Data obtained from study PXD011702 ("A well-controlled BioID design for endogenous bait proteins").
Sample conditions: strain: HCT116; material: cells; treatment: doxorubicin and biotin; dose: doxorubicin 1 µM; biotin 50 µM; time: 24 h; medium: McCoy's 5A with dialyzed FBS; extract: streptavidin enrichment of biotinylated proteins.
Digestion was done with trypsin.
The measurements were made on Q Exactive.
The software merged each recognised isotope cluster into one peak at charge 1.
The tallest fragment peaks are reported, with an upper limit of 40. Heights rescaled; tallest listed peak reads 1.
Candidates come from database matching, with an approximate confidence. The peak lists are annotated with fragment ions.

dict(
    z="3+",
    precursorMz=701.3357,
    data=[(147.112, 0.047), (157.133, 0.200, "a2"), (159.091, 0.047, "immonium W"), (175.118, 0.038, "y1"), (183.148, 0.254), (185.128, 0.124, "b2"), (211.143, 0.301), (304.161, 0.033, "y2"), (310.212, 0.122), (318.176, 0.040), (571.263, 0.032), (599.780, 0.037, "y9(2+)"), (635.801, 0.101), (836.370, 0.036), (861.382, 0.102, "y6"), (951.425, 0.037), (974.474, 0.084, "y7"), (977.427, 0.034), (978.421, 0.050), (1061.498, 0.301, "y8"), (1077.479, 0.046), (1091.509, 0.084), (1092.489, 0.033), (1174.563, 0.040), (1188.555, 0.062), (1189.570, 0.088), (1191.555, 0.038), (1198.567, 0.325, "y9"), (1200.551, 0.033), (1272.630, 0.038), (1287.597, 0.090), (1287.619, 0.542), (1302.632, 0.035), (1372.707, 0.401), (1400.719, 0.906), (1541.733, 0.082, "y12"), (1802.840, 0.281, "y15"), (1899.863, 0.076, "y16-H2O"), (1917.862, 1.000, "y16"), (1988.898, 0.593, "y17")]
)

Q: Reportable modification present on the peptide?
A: Nope.

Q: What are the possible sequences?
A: IADGGFTELHSLWQNEER
Certainty: confident, 99%

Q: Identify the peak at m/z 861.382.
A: m/z 861.382, ion y6, the last 6 residues (WQNEER), charge 1+.

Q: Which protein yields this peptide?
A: Chromodomain-helicase-DNA-binding protein 4 (CHD4, Q14839), residues 1700 to 1717.